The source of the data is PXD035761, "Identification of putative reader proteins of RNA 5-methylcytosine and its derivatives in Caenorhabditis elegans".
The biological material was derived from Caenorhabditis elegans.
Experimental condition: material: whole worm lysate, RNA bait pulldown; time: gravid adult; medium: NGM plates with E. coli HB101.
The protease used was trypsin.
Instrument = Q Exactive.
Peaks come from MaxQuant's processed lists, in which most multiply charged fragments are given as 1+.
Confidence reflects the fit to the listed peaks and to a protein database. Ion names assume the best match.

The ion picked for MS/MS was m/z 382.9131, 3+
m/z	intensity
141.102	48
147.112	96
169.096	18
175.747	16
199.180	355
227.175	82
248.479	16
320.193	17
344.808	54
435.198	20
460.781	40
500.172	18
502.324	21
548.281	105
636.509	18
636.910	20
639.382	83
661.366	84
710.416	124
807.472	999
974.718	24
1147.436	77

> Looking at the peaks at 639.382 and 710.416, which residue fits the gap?
The peaks are 71.034 apart, matching alanine (A) with residue mass 71.037.

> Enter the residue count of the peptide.
It contains 10 residues.

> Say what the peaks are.
y1+ +K = 147.112; y4+ +ELL = 502.324; y5+ +H = 639.382; y5++ = 320.193; y6+ +A = 710.416; y7+ +P = 807.472; y8++ +L = 460.781; b2+ +LL = 227.175; a2+ = 199.180; int(PA-CO) = 141.102; int(PA) = 169.096; int(PAHE) = 435.198; int(PAHEL) = 548.281; int(PAHELL) = 661.366

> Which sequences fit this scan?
{"LLLPAHELLK": "firm"}

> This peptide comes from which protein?
phosphoglucomutase (alpha-D-glucose-1,6-bisphosphate-dependent) (pgm-1, Q21742), residues 534 to 543.